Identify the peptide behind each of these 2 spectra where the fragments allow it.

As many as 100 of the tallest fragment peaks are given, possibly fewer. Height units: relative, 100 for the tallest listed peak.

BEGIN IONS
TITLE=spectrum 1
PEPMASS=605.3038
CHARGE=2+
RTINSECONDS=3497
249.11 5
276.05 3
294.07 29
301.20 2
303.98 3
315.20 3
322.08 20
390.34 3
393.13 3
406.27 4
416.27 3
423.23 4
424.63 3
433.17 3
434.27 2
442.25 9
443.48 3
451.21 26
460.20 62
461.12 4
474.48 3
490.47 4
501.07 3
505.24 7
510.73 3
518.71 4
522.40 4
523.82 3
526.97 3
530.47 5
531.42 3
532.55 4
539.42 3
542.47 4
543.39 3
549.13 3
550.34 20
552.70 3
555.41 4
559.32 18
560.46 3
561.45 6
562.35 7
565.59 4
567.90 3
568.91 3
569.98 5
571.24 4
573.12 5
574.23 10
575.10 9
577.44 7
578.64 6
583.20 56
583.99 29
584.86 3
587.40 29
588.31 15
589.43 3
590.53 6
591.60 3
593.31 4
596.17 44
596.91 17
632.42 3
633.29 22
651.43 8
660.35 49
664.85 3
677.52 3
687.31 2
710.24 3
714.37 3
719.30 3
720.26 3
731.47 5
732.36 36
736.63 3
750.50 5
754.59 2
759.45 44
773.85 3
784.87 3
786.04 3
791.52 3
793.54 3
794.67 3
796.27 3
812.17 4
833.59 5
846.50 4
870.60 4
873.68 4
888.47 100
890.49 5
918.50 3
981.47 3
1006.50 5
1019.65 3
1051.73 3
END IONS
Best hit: (cam)-TYEVTVPTDK
Confidence in the match: 0.75
Fragment annotation: a2 = 294.07; b2 = 322.08; a3 = 423.23; b3-H2O = 433.17; y4-H2O = 442.25; b3 = 451.21; y4 = 460.20; y4 isotope = 461.12; b4 = 550.34; y5 = 559.32; y5 isotope = 560.46; p-H2O²⁺ = 596.17; b5-H2O = 633.29; y6 = 660.35; b6-H2O = 732.36; y7 = 759.45; y8 = 888.47

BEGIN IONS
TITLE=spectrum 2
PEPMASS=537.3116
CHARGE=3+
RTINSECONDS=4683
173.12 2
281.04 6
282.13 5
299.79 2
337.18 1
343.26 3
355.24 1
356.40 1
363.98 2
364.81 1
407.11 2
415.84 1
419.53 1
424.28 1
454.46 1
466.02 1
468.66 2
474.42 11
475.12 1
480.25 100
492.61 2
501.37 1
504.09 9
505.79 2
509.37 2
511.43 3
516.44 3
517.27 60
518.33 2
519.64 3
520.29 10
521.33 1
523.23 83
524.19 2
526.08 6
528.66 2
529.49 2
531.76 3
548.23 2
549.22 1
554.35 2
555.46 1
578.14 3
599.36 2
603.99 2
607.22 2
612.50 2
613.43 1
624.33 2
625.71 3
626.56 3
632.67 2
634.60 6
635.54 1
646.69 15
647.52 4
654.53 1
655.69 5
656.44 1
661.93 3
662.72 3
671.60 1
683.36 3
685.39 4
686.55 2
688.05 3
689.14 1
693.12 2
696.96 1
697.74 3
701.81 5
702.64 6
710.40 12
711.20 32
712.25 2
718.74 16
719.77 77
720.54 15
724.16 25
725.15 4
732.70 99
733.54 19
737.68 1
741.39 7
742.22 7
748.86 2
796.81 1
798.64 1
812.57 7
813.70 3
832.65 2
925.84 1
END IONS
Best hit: (carb)-EPQRMLTVRIPVK
Confidence in the match: 0.75
Fragment annotation: b1 = 173.12; y12³⁺ = 480.25; y9-NH3²⁺ or y9-H2O²⁺ = 520.29; b4 = 554.35; b5 = 685.39; b5 isotope = 686.55; y12-H2O²⁺ = 710.40; y6 or y12-NH3²⁺ = 711.20; y12²⁺ = 719.77; b12²⁺ = 732.70; y7 = 812.57; y7 isotope = 813.70

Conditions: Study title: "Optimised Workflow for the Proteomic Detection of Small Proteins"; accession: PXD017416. Species: Bacillus subtilis subsp. subtilis str. 168. Sample conditions: strain: 168 trp+; material: cells; extract: Lys-C digest; method: LTQ Orbitrap Elite, CID. Fragment ions were generated by CID. Fragment masses are of low resolution, good to about 0.5 m/z.